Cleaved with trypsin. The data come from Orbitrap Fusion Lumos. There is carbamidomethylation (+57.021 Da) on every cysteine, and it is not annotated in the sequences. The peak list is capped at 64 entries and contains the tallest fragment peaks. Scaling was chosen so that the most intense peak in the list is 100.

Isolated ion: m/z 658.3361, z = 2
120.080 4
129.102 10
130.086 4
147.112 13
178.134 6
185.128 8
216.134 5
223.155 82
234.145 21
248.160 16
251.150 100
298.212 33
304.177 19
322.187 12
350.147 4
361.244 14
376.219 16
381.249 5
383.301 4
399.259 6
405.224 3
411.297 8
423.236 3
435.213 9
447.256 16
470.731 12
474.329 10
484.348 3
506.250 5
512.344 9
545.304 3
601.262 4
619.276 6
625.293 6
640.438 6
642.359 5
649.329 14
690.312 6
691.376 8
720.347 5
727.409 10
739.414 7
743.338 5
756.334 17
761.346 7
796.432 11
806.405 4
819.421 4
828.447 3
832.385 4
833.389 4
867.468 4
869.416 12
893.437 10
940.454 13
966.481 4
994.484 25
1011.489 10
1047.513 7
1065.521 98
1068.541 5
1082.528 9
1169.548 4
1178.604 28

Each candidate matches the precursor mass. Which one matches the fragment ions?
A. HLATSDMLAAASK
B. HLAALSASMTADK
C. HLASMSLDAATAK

Candidate A, HLATSDMLAAASK.

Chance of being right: 99%
Peak labels:
129.102	y1-H2O
130.086	y1-NH3
147.112	y1
185.128	int(LA)
216.134	y2-H2O
223.155	a2
234.145	y2
251.150	b2
304.177	b3-H2O
322.187	b3
376.219	y4
405.224	b4-H2O
423.236	b4
435.213	b8^2
447.256	y5
470.731	b9^2
506.250	b10^2
625.293	b6
649.329	prec-H2O^2
691.376	y7
756.334	b7
806.405	y8
869.416	b8
893.437	y9
940.454	b9
994.484	y10
1011.489	b10
1047.513	y11-H2O
1065.521	y11
1082.528	b11
1169.548	b12
1178.604	y12